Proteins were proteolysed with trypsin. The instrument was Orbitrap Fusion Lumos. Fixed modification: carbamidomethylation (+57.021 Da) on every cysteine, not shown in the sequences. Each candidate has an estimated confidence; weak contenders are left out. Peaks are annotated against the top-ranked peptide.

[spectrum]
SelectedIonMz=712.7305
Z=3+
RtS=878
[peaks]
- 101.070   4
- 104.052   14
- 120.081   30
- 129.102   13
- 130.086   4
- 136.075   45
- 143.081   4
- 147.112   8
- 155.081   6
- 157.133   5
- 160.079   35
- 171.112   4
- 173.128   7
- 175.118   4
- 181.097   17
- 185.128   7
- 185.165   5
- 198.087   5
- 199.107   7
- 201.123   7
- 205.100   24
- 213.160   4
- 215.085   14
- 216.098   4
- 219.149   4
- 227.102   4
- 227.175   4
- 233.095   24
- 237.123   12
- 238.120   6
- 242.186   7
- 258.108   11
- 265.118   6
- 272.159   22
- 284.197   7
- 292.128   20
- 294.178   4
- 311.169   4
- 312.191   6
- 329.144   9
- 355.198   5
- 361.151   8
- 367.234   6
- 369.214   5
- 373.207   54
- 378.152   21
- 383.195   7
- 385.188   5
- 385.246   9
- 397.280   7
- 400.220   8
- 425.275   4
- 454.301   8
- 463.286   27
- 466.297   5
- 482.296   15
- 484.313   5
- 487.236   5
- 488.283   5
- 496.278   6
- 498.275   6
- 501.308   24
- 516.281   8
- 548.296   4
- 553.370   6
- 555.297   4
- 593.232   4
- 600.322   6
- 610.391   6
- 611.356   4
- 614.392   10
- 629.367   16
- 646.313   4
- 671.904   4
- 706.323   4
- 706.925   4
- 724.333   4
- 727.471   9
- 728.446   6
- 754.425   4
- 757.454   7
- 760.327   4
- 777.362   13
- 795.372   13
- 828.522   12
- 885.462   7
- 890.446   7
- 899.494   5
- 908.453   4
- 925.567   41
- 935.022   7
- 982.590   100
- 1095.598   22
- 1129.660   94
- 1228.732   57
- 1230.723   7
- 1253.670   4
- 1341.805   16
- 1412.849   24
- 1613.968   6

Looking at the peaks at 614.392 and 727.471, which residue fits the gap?
The difference is 113.079, which corresponds to leucine or isoleucine (L/I), residue mass 113.084.

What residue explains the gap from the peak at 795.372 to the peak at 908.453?
With a residue mass of 113.084, leucine or isoleucine (L/I) matches the gap of 113.081.

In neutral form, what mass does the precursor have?
2135.170 Da, from (m/z − 1.00728) × 3.

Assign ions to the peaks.
147.112 -> y1, 373.207 -> y3, 501.308 -> y4, 614.392 -> y5, 727.471 -> y6, 828.522 -> y7, 925.567 -> y8, 463.286 -> y8²⁺, 982.590 -> y9, 1129.660 -> y10, 1228.732 -> y11, 1341.805 -> y12, 1412.849 -> y13, 706.925 -> y13²⁺, 233.095 -> b2, 724.333 -> b6, 795.372 -> b7, 908.453 -> b8, 129.102 -> y1-H2O, 130.086 -> y1-NH3, 355.198 -> y3-H2O, 215.085 -> b2-H2O, 378.152 -> b3-H2O, 593.232 -> b5-H2O, 706.323 -> b6-H2O, 777.362 -> b7-H2O, 890.446 -> b8-H2O, 205.100 -> a2, 155.081 -> internal-GP, 157.133 -> internal-IA-CO, 171.112 -> internal-PT-CO, 173.128 -> internal-SI-CO, 181.097 -> internal-PT-H2O, 185.128 -> internal-IA, 185.165 -> internal-IV-CO, 198.087 -> internal-QS-H2O, 199.107 -> internal-PT, 201.123 -> internal-SI, 213.160 -> internal-IV, 216.098 -> internal-QS, 227.102 -> internal-PE, 227.175 -> internal-LL, 237.123 -> internal-TY-CO, 242.186 -> internal-LK, 265.118 -> internal-TY, 272.159 -> internal-SIA, 284.197 -> internal-AIV, 292.128 -> internal-YQ, 294.178 -> internal-PTL-H2O, 312.191 -> internal-PTL, 369.214 -> internal-GPTL, 385.246 -> internal-SIAI, 397.280 -> internal-IAIV, 400.220 -> internal-QSIA, 425.275 -> internal-PTLL, 553.370 -> internal-PTLLK, 101.070 -> immonium Q, 104.052 -> immonium M, 120.081 -> immonium F, 136.075 -> immonium Y

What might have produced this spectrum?
MTYQSIAIVFGPTLLKPEK, 99%